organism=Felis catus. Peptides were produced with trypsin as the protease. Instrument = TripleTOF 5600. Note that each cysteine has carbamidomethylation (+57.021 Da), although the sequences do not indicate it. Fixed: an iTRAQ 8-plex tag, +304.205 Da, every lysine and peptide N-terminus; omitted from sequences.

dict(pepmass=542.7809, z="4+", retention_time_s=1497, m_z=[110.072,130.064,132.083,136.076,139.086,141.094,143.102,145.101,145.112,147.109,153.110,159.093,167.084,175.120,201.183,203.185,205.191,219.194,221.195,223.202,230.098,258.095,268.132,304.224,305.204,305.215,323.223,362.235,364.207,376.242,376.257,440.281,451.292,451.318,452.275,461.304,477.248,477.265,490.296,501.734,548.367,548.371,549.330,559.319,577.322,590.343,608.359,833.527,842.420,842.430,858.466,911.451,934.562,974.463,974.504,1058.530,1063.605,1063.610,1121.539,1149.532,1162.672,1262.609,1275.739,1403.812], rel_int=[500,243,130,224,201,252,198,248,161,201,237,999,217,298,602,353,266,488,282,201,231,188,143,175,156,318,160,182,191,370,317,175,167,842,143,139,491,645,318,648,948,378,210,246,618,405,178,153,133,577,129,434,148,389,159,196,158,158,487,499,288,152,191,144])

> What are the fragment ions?
110.072 is imm. H; 305.215 is intact tag; 362.235 is b1; 364.207 is b4^2+; 451.318 is y1; 477.265 is b2; 501.734 is b6^2+; 548.371 is y2; 590.343 is b3; 842.430 is b5; 1121.539 is a7; 1149.532 is b7; 1262.609 is b8

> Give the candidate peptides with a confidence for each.
GDLHDCFIPCTPK 99%